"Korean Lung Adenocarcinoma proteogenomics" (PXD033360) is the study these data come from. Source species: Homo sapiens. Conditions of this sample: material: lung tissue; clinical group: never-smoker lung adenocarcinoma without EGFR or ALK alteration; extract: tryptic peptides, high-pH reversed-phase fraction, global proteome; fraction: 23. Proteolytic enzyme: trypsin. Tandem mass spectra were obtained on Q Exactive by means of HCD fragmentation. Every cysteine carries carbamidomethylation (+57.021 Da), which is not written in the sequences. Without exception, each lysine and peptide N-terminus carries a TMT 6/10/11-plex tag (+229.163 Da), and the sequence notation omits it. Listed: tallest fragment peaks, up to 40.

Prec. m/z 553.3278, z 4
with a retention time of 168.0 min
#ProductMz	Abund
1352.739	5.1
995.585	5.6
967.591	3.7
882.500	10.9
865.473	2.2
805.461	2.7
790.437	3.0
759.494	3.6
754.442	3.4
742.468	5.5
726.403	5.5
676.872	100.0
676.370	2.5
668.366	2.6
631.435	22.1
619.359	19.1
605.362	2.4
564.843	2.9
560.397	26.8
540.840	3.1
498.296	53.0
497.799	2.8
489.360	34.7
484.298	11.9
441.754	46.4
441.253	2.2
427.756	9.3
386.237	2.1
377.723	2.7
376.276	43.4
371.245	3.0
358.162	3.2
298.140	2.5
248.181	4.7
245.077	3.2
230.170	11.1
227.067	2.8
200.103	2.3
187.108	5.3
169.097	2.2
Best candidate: RPEAAQLLEDVQAALK
Chance of being right: 0.99
PTMs: only the fixed ones
Formula: C92[13C]8H170N24[15N]2O29
Theoretical neutral mass: 2209.2836 Da
Precursor error: -0.7 ppm
Intensity explained: 88%
Cleavages seen: 10 of 15
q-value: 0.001
Measured neutral mass: 2209.282 Da
Labelled peaks:
200.10	AQ internal
227.07	ED-H2O internal
230.17	intact tag
245.08	ED internal
298.14	PEA internal
358.16	LED internal
376.28	y1
377.72	b5²⁺
441.75	b6²⁺
489.36	y2
498.30	b7²⁺
560.40	y3
619.36	b9²⁺
631.44	y4
668.37	b10-NH3²⁺
676.87	b10²⁺
726.40	b11²⁺
742.47	y5-NH3
754.44	b5
759.49	y5
790.44	b12²⁺
865.47	b6-NH3
882.50	b6
967.59	a7
995.59	b7
1352.74	b10